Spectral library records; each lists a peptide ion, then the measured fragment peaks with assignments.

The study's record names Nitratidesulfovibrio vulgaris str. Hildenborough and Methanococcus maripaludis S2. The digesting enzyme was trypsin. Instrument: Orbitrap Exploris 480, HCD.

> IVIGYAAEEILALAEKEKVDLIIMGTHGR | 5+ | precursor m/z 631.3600
102.06 7 immonium E
136.08 42 immonium Y
171.11 8 int IG
185.13 9 int LA
185.17 100 a2
193.10 25 int GY-CO
201.09 6 int AE
207.11 7 int YA-CO
213.16 65 b2
221.09 18 int GY
232.14 5 y2
235.11 6 int YA
259.09 5 int EE
292.13 17 int GYA
329.66 5 y6++
330.13 6
334.18 13 int IGY
363.17 7 int GYAA
386.20 7 y7++
401.17 6 int AAEE
470.25 5 y4
514.25 6
527.27 47 y5
556.30 6
627.34 8
637.36 5 y17+++
637.69 7 y17+++ iso1
658.31 47 y6
661.04 15 y18+++
662.40 5
693.63 5
698.74 17 y19+++
734.34 6
736.43 12 y20+++
771.40 49 y7
779.44 14 y21+++
798.96 6 y14++
822.46 16 y22+++
822.79 17
846.14 27 y23+++
847.12 6
847.44 8
863.48 7 y15++
869.82 24 y24+++
884.48 14 y8
898.99 18 y16++
913.50 6
924.17 7 y25+++
924.51 13 y25+++ iso1
943.18 23 y26+++
946.49 9 b9
955.54 16 y17++
991.05 20 y18++
997.57 8 y9
1026.59 11
1047.60 20 y19++
1104.15 7 y20++
1112.59 10 y10
1139.67 9
1168.67 8 y21++
1210.70 7
1211.68 7 y11
1233.69 7
1323.80 6
Certainty: very strong, 99%